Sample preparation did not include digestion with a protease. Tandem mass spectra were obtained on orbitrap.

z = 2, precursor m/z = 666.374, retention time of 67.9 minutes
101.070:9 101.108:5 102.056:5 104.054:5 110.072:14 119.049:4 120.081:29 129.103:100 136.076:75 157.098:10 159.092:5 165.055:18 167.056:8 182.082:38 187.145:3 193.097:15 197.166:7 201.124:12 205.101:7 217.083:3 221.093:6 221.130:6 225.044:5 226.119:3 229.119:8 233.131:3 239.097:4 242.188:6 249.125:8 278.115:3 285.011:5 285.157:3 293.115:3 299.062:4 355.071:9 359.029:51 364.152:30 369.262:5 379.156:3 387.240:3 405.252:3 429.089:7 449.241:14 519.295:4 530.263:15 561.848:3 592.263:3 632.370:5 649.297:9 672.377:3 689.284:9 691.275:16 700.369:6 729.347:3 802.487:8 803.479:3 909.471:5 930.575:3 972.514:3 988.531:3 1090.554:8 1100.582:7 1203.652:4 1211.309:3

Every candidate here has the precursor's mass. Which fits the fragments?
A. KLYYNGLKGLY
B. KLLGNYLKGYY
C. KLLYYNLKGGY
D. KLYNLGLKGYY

Final answer: D, KLYNLGLKGYY. Matched b and y ion counts: 6 for A, 7 for B, 4 for C and 11 for D.

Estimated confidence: 99%
Assignments:
ion	m/z
y1	182.082
y4	530.263
y6	700.369
y9	1090.554
y10	1203.652
b2	242.188
b3	405.252
b4	519.295
b5	632.370
b7	802.487
b8	930.575
b3-H2O	387.240
b6-NH3	672.377
a1	101.108
int(NLG)	285.157
immonium Y	136.076